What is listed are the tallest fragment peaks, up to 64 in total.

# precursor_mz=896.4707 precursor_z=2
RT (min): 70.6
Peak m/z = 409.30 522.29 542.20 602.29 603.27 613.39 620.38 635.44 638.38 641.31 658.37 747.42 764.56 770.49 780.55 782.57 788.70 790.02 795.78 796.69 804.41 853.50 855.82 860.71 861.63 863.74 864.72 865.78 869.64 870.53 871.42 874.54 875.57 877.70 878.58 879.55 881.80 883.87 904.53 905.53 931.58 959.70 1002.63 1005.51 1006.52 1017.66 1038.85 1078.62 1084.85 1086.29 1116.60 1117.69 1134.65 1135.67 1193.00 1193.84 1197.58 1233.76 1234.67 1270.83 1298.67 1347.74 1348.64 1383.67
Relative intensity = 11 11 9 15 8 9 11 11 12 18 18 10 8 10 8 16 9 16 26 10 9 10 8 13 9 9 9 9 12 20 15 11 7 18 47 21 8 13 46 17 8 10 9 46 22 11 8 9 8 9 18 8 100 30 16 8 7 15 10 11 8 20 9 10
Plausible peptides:
- LAMENVETPTALIFSR, probability 99%
Monoisotopic mass: 1790.9237 Da | Bonds covered: 9 of 15 | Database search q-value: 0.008 | Precursor neutral mass: 1790.927 Da | Order not shown by the fragments: L1-A2, M3-E4, P9-A11, F14-R16
Fragment assignments:
409.30,y3
522.29,y4
635.44,y5
904.53,y8
1005.51,y9
1134.65,y10
1233.76,y11
1347.74,y12
804.41,y14++
658.37,b6
1383.67,b13
1116.60,y10-H2O
542.20,b5-NH3
641.31,b6-NH3
905.53,y8 M+1
1006.52,y9 M+1
1117.69,y10-H2O M+1
1135.67,y10 M+1
1234.67,y11 M+1
1348.64,y12 M+1

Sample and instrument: Digestion was done with trypsin. How were the spectra acquired? On LTQ Orbitrap Velos, using CID. Fragment tolerance: 0.5 m/z.